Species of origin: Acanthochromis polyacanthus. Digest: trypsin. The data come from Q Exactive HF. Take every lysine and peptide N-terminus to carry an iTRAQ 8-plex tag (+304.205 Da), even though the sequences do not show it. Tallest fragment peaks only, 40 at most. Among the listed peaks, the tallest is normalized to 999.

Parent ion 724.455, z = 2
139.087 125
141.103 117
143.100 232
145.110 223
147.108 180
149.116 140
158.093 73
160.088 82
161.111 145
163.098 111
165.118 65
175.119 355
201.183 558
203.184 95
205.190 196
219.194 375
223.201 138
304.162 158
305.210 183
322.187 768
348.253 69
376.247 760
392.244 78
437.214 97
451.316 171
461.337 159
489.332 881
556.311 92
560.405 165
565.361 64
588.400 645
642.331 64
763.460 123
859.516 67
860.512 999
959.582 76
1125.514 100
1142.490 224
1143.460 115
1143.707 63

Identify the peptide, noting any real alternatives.
#1 ALVPPTNK [confident, 99%]

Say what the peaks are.
451.316: y1 | 565.361: y2 | 763.460: y4 | 860.512: y5 | 959.582: y6 | 376.247: b1 | 489.332: b2 | 588.400: b3 | 348.253: a1 | 461.337: a2 | 560.405: a3 | 305.210: tag ion

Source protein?
Prefoldin subunit 3 (A0A3Q1GI94), residues 111 to 118.

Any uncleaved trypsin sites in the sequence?
Missed sites: 0.